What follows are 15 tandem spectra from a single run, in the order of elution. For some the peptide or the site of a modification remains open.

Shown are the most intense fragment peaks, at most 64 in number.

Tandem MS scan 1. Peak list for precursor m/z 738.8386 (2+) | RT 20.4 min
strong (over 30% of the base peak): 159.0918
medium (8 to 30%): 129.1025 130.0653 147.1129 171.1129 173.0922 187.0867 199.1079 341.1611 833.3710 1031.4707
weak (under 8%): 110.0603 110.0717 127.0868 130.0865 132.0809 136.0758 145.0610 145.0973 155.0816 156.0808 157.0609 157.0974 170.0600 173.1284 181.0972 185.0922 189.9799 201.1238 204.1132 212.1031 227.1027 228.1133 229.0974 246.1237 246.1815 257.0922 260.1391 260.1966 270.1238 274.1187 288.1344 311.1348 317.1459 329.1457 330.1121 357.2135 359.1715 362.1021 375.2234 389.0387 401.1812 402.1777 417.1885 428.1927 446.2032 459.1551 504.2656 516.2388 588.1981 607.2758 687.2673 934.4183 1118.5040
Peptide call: ATWSPTPECEEVK (99%)
Modified residues: none | Share of listed intensity explained: 77% | Backbone bonds with an ion: 10 of 12
Identified fragments: 129.1025 y1-H2O, 130.0865 y1-NH3, 145.0973 a2, 147.1129 y1, 155.0816 b2-H2O, 157.0974 internal-SP-CO, 159.0918 imm(W), 171.1129 internal-PT-CO, 173.0922 b2, 181.0972 internal-PT-H2O, 185.0922 internal-SP, 199.1079 internal-PT, 227.1027 internal-PE, 246.1237 internal-WS-CO, 246.1815 y2, 260.1391 internal-TW-CO, 270.1238 internal-TW-H2O, 274.1187 internal-WS, 288.1344 internal-TW, 330.1121 internal-PEC, 341.1611 b3-H2O, 357.2135 y3-H2O, 359.1715 b3, 362.1021 internal-ECE, 375.2234 y3, 417.1885 y7++, 428.1927 b4-H2O, 446.2032 b4, 459.1551 internal-PECE, 504.2656 y4, 516.2388 y9++, 588.1981 internal-PECEE, 607.2758 y5, 687.2673 internal-PECEEV, 833.3710 y7, 934.4183 y8, 1031.4707 y9, 1118.5040 y10

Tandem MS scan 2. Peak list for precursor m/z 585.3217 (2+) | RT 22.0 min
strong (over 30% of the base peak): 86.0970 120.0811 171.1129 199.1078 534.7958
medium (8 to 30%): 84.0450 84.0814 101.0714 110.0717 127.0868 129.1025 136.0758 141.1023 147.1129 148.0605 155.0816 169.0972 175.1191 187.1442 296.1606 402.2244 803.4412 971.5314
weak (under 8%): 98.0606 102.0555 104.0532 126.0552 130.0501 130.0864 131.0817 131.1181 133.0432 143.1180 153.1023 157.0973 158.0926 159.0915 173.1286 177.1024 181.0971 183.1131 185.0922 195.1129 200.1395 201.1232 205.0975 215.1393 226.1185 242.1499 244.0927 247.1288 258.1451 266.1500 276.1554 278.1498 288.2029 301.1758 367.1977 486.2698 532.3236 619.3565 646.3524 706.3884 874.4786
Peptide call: TPPAPSSPFLR (99%)
Modified residues: none | Share of listed intensity explained: 65% | Backbone bonds with an ion: 9 of 10
Identified fragments: 86.0970 imm(L/I), 120.0811 imm(F), 141.1023 internal-PA-CO, 157.0973 internal-PS-CO, 158.0926 y1-NH3, 169.0972 internal-PA, 171.1129 a2, 175.1191 y1, 181.0971 b2-H2O, 185.0922 internal-PS, 195.1129 internal-PP, 199.1078 b2, 266.1500 internal-PPA, 278.1498 b3-H2O, 288.2029 y2, 296.1606 b3, 301.1758 y5-H2O++, 367.1977 b4, 402.2244 y7++, 486.2698 y9++, 532.3236 y4, 534.7958 y10++, 619.3565 y5, 706.3884 y6, 803.4412 y7, 874.4786 y8, 971.5314 y9

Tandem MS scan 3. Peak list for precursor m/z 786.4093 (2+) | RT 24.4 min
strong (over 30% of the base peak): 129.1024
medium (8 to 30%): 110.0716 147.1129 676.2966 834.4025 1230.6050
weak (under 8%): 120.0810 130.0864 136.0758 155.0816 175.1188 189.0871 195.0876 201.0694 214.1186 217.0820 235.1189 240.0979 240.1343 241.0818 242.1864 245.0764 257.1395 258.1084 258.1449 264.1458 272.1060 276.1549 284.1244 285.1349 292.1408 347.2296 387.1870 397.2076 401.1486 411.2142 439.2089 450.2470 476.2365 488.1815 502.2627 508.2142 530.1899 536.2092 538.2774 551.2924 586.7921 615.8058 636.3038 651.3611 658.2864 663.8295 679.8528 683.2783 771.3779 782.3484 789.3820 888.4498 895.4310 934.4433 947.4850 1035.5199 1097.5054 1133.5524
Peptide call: [Carbamyl]-GLKPGELPTC[Carbamidomethyl]ESLK (85%)
Modified residues: carbamylation on the N-terminus and carbamidomethylation on C10 | Share of listed intensity explained: 49% | Backbone bonds with an ion: 8 of 13
Identified fragments: 129.1024 y1-H2O, 130.0864 y1-NH3, 147.1129 y1, 214.1186 b2, 242.1864 y2-H2O, 347.2296 y3, 615.8058 y11++, 636.3038 y5, 679.8528 y12++, 834.4025 y7, 947.4850 y8, 1133.5524 y10, 1230.6050 y11

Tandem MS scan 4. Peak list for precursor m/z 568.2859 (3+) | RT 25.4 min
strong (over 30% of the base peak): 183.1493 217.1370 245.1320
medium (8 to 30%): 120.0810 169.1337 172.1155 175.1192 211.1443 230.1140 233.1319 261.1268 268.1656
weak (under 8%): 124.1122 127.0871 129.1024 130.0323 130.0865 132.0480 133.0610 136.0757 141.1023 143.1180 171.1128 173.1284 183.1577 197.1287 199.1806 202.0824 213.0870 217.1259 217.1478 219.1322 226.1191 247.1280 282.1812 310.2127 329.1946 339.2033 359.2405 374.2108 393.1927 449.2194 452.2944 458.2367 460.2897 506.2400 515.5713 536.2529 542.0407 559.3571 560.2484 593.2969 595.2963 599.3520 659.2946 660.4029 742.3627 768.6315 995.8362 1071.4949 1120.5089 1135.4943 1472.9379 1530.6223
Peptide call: MILPIGASNFHEAM[Oxidation]R (25%)
Identified fragments: 120.0810 imm(F), 175.1192 y1, 217.1370 a2, 245.1320 b2, 268.1656 internal-PIG, 329.1946 y3-CH4SO, 339.2033 internal-PIGA, 393.1927 y3, 449.2194 y12+++, 458.2367 y4-CH4SO, 595.2963 y5-CH4SO, 659.2946 y5, 742.3627 y6-CH4SO, 1071.4949 y10-CH4SO, 1135.4943 y10

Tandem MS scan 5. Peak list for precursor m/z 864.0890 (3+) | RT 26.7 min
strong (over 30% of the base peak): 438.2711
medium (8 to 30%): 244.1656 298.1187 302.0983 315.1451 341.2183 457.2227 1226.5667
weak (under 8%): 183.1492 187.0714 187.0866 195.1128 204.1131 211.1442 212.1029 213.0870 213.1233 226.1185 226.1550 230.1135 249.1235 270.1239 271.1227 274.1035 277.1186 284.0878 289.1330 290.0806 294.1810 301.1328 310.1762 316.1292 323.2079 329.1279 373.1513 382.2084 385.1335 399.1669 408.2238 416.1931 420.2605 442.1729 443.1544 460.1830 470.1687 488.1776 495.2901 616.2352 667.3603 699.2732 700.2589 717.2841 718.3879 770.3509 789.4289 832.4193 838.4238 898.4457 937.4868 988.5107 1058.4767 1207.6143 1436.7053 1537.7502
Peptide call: DGEWQTPLPAC[Carbamidomethyl]KPQGVIC[Carbamidomethyl]DPPPK (90%)
Modified residues: carbamidomethylation on C11 and carbamidomethylation on C18 | Share of listed intensity explained: 81% | Backbone bonds with an ion: 9 of 22
Identified fragments: 183.1492 internal-PL-CO, 187.0714 internal-GE, 195.1128 internal-PP, 211.1442 internal-PL, 212.1029 internal-QT-H2O, 213.0870 internal-DP, 226.1185 internal-PQ, 226.1550 y2-H2O, 230.1135 internal-QT, 244.1656 y2, 274.1035 a3, 284.0878 b3-H2O, 289.1330 internal-C[Carbamidomethyl]K, 298.1187 internal-EW-H2O, 302.0983 b3, 315.1451 internal-WQ, 316.1292 internal-EW, 323.2079 y3-H2O, 329.1279 internal-PAC[Carbamidomethyl], 341.2183 y3, 373.1513 internal-GEW, 382.2084 internal-PQGV, 416.1931 internal-WQT, 420.2605 y4-H2O, 438.2711 y4, 457.2227 internal-PAC[Carbamidomethyl]K, 460.1830 a4, 470.1687 b4-H2O, 488.1776 b4, 495.2901 internal-PQGVI, 616.2352 b5, 667.3603 internal-PLPAC[Carbamidomethyl]K, 699.2732 b6-H2O, 700.2589 b6-NH3, 717.2841 b6, 832.4193 y15++, 937.4868 y17++, 1207.6143 y11

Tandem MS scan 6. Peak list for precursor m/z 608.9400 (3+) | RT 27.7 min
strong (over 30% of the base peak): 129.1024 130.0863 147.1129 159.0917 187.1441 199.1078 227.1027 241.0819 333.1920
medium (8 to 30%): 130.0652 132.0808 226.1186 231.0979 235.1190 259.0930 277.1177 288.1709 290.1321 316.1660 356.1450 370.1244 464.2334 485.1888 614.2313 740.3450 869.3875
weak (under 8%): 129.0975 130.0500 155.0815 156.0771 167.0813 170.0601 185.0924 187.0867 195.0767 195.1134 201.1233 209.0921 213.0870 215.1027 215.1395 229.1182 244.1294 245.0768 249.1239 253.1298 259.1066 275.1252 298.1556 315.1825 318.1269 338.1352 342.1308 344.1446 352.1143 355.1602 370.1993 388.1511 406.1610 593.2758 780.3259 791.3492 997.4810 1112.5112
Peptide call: PEEEEVDKEFEMWK (99%)
Modified residues: none | Share of listed intensity explained: 78% | Backbone bonds with an ion: 12 of 13
Identified fragments: 129.1024 y1-H2O, 130.0863 y1-NH3, 147.1129 y1, 159.0917 imm(W), 199.1078 a2, 201.1233 internal-EV-CO, 209.0921 b2-H2O, 215.1027 internal-VD, 227.1027 b2, 229.1182 internal-EV, 231.0979 internal-EE-CO, 241.0819 internal-EE-H2O, 244.1294 internal-DK, 249.1239 internal-EF-CO, 259.0930 internal-EE, 259.1066 internal-EF-H2O, 277.1177 internal-EF, 290.1321 internal-MW-CO, 315.1825 y2-H2O, 316.1660 y2-NH3, 318.1269 internal-MW, 333.1920 y2, 338.1352 b3-H2O, 344.1446 internal-EVD, 356.1450 b3, 388.1511 internal-EFE-H2O, 406.1610 internal-EFE, 464.2334 y3, 485.1888 b4, 593.2758 y4, 614.2313 b5, 740.3450 y5, 791.3492 y12-NH3++, 869.3875 y6, 997.4810 y7, 1112.5112 y8

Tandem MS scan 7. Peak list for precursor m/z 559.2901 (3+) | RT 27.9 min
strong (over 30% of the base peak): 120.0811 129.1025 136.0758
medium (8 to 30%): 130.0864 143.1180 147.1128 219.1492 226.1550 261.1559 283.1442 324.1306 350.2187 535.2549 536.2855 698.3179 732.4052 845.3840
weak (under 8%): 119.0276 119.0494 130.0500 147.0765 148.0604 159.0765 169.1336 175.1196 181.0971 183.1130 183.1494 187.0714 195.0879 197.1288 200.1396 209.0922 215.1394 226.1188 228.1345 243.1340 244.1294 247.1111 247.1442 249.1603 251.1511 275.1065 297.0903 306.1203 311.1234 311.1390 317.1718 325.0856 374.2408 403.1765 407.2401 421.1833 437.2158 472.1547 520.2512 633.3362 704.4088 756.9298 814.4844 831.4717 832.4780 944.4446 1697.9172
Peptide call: VLHGEPVVFYC[Carbamidomethyl]LN[Deamidated]K (45%)
Identified fragments: 120.0811 imm(F), 129.1025 y1-H2O, 130.0864 y1-NH3, 136.0758 imm(Y), 147.1128 y1, 159.0765 internal-GE-CO, 169.1336 internal-PV-CO, 187.0714 internal-GE, 195.0879 internal-HG, 197.1288 internal-PV, 219.1492 internal-VF-CO, 244.1294 y2-H2O, 247.1442 internal-VF, 251.1511 internal-LH, 283.1442 internal-FY-CO, 306.1203 internal-HGE-H2O, 311.1390 internal-FY, 317.1718 b6++, 324.1306 internal-HGE, 350.2187 b3, 407.2401 b4, 421.1833 internal-HGEP, 437.2158 internal-LHGE, 535.2549 y4, 536.2855 b5, 633.3362 b6, 698.3179 y5, 704.4088 a7, 732.4052 b7, 831.4717 b8, 845.3840 y6

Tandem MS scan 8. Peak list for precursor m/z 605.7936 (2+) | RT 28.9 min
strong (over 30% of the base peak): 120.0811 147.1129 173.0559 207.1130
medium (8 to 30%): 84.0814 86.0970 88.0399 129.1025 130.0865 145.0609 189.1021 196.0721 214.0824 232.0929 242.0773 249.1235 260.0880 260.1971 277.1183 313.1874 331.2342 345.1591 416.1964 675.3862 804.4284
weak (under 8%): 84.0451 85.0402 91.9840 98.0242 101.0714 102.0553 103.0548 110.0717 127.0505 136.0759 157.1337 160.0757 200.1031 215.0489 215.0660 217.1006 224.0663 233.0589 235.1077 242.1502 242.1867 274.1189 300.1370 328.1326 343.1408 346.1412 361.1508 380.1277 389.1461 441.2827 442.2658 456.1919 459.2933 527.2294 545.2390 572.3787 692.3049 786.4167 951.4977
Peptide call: DGSFECIQAIK (99%)
Modified residues: none | Share of listed intensity explained: 85% | Backbone bonds with an ion: 9 of 10
Identified fragments: 84.0451 imm(E-H2O), 84.0814 imm(K-NH3), 86.0970 imm(L/I), 88.0399 a1, 101.0714 imm(Q), 102.0553 imm(E), 120.0811 imm(F), 129.1025 y1-H2O, 130.0865 y1-NH3, 145.0609 a2, 147.1129 y1, 173.0559 b2, 200.1031 internal-QA, 207.1130 internal-SF-CO, 215.0489 internal-EC-H2O, 217.1006 internal-CI, 232.0929 a3, 233.0589 internal-EC, 235.1077 internal-SF, 242.0773 b3-H2O, 242.1502 internal-IQ, 242.1867 y2-H2O, 249.1235 internal-FE-CO, 260.0880 b3, 260.1971 y2, 277.1183 internal-FE, 313.1874 internal-IQA, 328.1326 internal-ECI-H2O, 331.2342 y3, 345.1591 internal-CIQ, 346.1412 internal-ECI, 380.1277 internal-FEC, 389.1461 b4-H2O, 416.1964 internal-CIQA, 441.2827 y4-H2O, 442.2658 y4-NH3, 459.2933 y4, 572.3787 y5, 675.3862 y6, 786.4167 y7-H2O, 804.4284 y7, 951.4977 y8

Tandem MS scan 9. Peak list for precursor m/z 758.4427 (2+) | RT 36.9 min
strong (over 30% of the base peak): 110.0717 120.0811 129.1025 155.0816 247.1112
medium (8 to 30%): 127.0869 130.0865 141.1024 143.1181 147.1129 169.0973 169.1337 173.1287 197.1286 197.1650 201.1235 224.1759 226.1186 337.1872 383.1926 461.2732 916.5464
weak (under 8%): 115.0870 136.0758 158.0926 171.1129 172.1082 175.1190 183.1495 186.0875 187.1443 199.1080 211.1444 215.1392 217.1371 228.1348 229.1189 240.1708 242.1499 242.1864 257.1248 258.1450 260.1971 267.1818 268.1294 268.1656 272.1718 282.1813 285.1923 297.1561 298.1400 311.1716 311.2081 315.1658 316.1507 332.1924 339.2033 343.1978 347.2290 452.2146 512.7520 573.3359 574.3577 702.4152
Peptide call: [Carbamyl]-KLDSITLQINSLK (90%)
Modified residues: carbamylation on the N-terminus | Share of listed intensity explained: 34% | Backbone bonds with an ion: 9 of 12
Identified fragments: 129.1025 y1-H2O, 130.0865 y1-NH3, 147.1129 y1, 172.1082 b1, 242.1864 y2-H2O, 260.1971 y2, 267.1818 b2-H2O, 268.1656 b2-NH3, 285.1923 b2, 343.1978 y6-NH3++, 347.2290 y3, 383.1926 b3-NH3, 461.2732 y4, 574.3577 y5, 702.4152 y6, 916.5464 y8

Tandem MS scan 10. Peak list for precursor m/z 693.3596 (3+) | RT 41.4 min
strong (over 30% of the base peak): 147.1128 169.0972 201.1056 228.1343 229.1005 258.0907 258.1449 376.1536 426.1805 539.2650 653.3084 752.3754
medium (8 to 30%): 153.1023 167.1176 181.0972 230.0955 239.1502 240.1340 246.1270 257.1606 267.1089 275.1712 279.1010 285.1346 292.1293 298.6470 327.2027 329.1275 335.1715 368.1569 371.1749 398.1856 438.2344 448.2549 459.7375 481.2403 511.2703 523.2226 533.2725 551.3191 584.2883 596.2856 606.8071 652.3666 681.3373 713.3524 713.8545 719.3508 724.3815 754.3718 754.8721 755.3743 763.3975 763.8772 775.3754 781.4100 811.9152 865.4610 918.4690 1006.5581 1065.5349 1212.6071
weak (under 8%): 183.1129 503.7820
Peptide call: no reliable match

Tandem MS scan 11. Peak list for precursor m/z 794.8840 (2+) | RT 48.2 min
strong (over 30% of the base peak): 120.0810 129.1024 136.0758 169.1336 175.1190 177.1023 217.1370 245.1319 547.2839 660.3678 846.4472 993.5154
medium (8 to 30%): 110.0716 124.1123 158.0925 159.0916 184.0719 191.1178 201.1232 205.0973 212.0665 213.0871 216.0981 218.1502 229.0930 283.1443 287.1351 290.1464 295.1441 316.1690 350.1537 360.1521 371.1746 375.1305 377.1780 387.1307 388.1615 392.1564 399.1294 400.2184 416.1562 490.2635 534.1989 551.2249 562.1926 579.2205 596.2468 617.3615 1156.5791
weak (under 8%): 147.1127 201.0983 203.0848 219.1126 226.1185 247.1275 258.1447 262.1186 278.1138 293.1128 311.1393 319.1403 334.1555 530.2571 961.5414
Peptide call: GFNNYFWIGLSDR (99%)
Modified residues: none | Share of listed intensity explained: 54% | Backbone bonds with an ion: 11 of 12
Identified fragments: 120.0810 imm(F), 136.0758 imm(Y), 158.0925 y1-NH3, 159.0916 imm(W), 175.1190 y1, 177.1023 a2, 201.0983 internal-NN-CO, 201.1232 internal-LS, 205.0973 b2, 229.0930 internal-NN, 258.1447 internal-GLS, 262.1186 internal-FN, 278.1138 internal-NY, 283.1443 internal-YF-CO, 290.1464 y2, 311.1393 internal-YF, 319.1403 b3, 334.1555 internal-FW, 360.1521 y3-NH3, 377.1780 y3, 392.1564 internal-NNY, 416.1562 b4-NH3, 490.2635 y4, 530.2571 y5-NH3, 547.2839 y5, 579.2205 b5-NH3, 596.2468 b5, 660.3678 y6, 846.4472 y7, 993.5154 y8, 1156.5791 y9

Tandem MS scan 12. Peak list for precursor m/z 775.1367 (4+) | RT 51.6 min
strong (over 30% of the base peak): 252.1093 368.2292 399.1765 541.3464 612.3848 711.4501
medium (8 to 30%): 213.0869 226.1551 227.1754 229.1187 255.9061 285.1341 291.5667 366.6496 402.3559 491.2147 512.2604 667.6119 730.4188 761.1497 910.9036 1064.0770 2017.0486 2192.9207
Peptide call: [Carbamyl]-AHFLQAC[Carbamidomethyl]PDC[Carbamidomethyl]LVMHFSNTITVAGVPIR (40%)
Identified fragments: 213.0869 internal-PD, 252.1093 b2, 285.1341 internal-HF, 368.2292 y3-NH3, 399.1765 b3, 512.2604 b4, 541.3464 y5, 612.3848 y6, 711.4501 y7

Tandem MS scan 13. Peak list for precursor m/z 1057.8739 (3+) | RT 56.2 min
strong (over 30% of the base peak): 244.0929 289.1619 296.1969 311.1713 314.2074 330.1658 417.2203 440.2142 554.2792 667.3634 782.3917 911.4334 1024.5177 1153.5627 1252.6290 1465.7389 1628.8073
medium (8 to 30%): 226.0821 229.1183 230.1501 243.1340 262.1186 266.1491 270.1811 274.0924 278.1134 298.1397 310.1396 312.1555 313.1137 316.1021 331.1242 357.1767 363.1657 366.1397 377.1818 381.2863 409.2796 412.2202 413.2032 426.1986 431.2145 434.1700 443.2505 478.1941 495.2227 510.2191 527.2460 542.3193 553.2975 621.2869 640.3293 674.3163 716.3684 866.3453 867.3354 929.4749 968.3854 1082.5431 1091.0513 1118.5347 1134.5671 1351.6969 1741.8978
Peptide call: VITLDTNFSPVNQ[Deamidated]LYNVVELEDIHQNR (55%) / VITLDTNFSPVN[Deamidated]QLYNVVELEDIHQNR (40%)
Identified fragments, assuming the first: 229.1183 internal-LD, 243.1340 internal-Q[Deamidated]L, 244.0929 internal-NQ[Deamidated], 262.1186 internal-NF, 278.1134 internal-YN, 289.1619 y2, 296.1969 b3-H2O, 311.1713 internal-PVN, 312.1555 internal-TLD-H2O, 313.1137 internal-DTN-H2O, 314.2074 b3, 330.1658 internal-TLD, 331.1242 internal-DTN, 357.1767 internal-NQ[Deamidated]L, 363.1657 internal-TNF, 377.1818 internal-YNV, 409.2796 b4-H2O, 417.2203 y3, 431.2145 internal-TLDT, 440.2142 internal-PVNQ[Deamidated], 443.2505 internal-ITLD, 478.1941 internal-DTNF, 495.2227 internal-EDIH, 542.3193 b5, 553.2975 internal-PVNQ[Deamidated]L, 554.2792 y4, 667.3634 y5, 782.3917 y6, 911.4334 y7, 1024.5177 y8, 1082.5431 y18-NH3++, 1091.0513 y18++, 1134.5671 y19++, 1153.5627 y9, 1252.6290 y10, 1351.6969 y11, 1465.7389 y12, 1628.8073 y13, 1741.8978 y14

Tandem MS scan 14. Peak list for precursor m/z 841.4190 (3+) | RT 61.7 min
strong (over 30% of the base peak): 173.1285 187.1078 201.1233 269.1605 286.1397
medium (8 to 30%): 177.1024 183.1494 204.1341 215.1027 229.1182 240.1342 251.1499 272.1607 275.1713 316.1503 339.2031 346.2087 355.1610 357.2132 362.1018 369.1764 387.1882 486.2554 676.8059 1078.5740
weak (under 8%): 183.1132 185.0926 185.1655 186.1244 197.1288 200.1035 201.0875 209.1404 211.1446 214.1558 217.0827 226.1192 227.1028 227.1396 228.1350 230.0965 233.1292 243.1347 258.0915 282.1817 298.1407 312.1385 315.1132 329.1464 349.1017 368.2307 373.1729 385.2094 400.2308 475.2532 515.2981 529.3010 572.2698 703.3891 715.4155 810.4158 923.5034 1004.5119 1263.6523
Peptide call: YPC[Carbamidomethyl]GMWILFHVLTVQAEEAAGK picked at isotope +2 (35%) / YPC[Carbamidomethyl]GMWILFHVLTVQ[Deamidated]AEEAAGK picked at isotope +1 (20%)
Identified fragments, assuming the first: 186.1244 y2-H2O, 187.1078 y2-NH3, 204.1341 y2, 233.1292 a2, 275.1713 y3, 346.2087 y4, 475.2532 y5

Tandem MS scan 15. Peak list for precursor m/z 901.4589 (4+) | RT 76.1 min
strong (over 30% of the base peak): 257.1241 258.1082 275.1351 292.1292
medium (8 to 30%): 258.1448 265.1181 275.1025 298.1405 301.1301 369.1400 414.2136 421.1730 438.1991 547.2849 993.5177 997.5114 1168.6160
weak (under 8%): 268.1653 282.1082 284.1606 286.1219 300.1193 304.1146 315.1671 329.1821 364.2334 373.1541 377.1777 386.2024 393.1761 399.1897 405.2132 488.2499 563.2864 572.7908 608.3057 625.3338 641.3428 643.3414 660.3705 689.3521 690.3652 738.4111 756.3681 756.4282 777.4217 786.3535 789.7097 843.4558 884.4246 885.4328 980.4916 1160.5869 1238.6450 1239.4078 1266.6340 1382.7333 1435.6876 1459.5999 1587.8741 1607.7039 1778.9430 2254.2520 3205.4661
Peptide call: EKATNVLSDTTVAAM[Oxidation]TYAGILQDQVYHILYQQ picked at isotope +2 (65%) / EKATNVLSDTTVAAM[Oxidation]TYAGILQ[Deamidated]DQVYHILYQQ picked at isotope +1 (10%) / EKATNVLSDTTVAAM[Oxidation]TYAGILQDQ[Deamidated]VYHILYQQ picked at isotope +1 (10%)
Identified fragments, assuming the first: 257.1241 y2-H2O, 258.1082 y2-NH3, 258.1448 b2, 275.1351 y2, 292.1292 internal-YAG, 304.1146 internal-SDT, 315.1671 internal-TNV, 329.1821 b3, 364.2334 internal-HIL, 386.2024 internal-ATNV, 393.1761 internal-TYAG, 405.2132 internal-LYQ, 414.2136 internal-YHI, 421.1730 y3-NH3, 438.1991 y3, 625.3338 b6-H2O, 643.3414 b6, 738.4111 b7-H2O, 756.4282 b7, 843.4558 b8, 1160.5869 b11

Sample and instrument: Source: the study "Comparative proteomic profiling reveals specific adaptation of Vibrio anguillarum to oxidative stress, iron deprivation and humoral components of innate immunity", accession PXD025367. Sample details: organism: Vibrio anguillarum. Proteolysis was carried out with trypsin. How were the spectra acquired? On Q Exactive, using HCD.